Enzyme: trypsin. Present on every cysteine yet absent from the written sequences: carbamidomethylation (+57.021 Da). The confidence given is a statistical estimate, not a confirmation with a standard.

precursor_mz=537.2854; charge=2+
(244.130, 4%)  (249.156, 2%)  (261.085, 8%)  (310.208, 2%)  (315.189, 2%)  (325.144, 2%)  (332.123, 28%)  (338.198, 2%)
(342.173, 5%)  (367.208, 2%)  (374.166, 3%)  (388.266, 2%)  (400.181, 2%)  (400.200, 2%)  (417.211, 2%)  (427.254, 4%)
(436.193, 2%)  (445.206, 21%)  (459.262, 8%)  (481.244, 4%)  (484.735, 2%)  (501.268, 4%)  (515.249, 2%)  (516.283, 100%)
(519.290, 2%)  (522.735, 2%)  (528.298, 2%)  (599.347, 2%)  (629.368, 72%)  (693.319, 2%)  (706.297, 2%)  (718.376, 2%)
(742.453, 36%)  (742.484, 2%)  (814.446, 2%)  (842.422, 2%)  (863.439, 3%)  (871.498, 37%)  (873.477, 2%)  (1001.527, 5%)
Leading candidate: AMELIGGNIR (0.99)
Monoisotopic mass: 1072.5699 Da
Intensity explained: 83%
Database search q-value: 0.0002
Residues whose order the peaks leave open: A1-M2, G7-R10
Annotation:
516.283 y5
629.368 y6
871.498 y8
742.453 y7
332.123 b3
445.206 b4
261.085 int. ME
459.262 y4
342.173 int. IGGN
417.211 a4
315.189 y6(2+)